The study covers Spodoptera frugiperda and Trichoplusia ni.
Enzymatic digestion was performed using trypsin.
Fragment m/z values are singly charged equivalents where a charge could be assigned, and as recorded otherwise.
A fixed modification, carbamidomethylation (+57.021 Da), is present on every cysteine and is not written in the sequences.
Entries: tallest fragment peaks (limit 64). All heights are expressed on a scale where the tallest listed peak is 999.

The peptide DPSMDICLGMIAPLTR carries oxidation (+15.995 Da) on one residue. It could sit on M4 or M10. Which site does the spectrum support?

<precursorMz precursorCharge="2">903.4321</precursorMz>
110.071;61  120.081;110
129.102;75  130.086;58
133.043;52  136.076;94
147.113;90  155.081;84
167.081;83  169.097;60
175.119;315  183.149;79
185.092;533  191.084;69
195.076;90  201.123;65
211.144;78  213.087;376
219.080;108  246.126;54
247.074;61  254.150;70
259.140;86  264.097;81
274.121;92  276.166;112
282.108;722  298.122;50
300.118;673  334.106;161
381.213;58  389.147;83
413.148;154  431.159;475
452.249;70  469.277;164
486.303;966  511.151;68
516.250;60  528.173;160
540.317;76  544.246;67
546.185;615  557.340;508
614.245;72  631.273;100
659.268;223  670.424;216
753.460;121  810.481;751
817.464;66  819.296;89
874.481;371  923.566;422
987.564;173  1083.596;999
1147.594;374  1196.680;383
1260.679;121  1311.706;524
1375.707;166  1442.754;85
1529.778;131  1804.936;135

b4 at 431.159, b5 at 546.185 and y10 at 1147.594 can be matched with the modification on M10, but not with it on M4. Site = M10; peptide = DPSMDICLGM(ox)IAPLTR.

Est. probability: 99%
Peak annotations: 1083.596 = y10-CH4SO, 486.303 = y4, 810.481 = y8-CH4SO, 282.108 = b3-H2O, 300.118 = b3, 546.185 = b5, 185.092 = a2, 1311.706 = y12-CH4SO, 557.340 = y5, 431.159 = b4, 923.566 = y9-CH4SO, 1196.680 = y11-CH4SO, 213.087 = b2, 1147.594 = y10, 874.481 = y8, 175.119 = y1, 659.268 = b6, 670.424 = y6, 987.564 = y9, 1375.707 = y12, 469.277 = y4-NH3, 334.106 = internal SMD, 528.173 = b5-H2O, 413.148 = b4-H2O, 1529.778 = y14-CH4SO, 1260.679 = y11, 753.460 = y7-CH4SO, 276.166 = y2, 219.080 = internal SM, 631.273 = a6, 274.121 = internal IC, 195.076 = b2-H2O, 819.296 = b7, 259.140 = y2-NH3, 1442.754 = y13-CH4SO, 389.147 = internal DIC, 183.149 = internal PL-CO, 211.144 = internal PL, 540.317 = y5-NH3, 191.084 = internal SM-CO, 544.246 = internal PSMDI, 817.464 = y7, 247.074 = internal MD, 169.097 = internal AP, 246.126 = internal IC-CO, 133.043 = Imm-C(cam)